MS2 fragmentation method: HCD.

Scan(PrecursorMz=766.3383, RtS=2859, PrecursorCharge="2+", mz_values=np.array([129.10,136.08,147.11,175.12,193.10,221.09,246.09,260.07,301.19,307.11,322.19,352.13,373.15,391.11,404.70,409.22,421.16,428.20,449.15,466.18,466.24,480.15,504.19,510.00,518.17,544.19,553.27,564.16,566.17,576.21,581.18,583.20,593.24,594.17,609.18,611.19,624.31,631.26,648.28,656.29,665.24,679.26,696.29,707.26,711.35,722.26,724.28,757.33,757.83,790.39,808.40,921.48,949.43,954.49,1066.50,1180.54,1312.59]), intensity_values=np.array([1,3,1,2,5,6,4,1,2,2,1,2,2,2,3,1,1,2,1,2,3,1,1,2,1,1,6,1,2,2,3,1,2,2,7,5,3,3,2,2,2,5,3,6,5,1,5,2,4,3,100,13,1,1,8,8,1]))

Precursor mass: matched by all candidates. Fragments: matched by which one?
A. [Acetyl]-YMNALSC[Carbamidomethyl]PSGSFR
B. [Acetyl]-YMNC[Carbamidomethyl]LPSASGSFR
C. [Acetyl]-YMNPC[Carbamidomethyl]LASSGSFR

B, namely [Acetyl]-YMNC[Carbamidomethyl]LPSASGSFR. Matched b and y ions stand at 5 for A, 12 for B and 6 for C.

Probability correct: 0.99
Fragment ions: 808.40 = y8 | 921.48 = y9 | 553.27 = y5 | 707.26 = b5-NH3 | 724.28 = b5 | 611.19 = b4 | 711.35 = y7 | 246.09 = internal MN | 757.83 = prec-NH3^2 | 466.24 = y4 | 404.70 = y8^2 | 624.31 = y6 | 696.29 = a5 | 136.08 = Imm-Y | 790.39 = y8-H2O | 175.12 = y1 | 594.17 = b4-NH3 | 757.33 = prec-H2O^2 | 322.19 = y2 | 409.22 = y3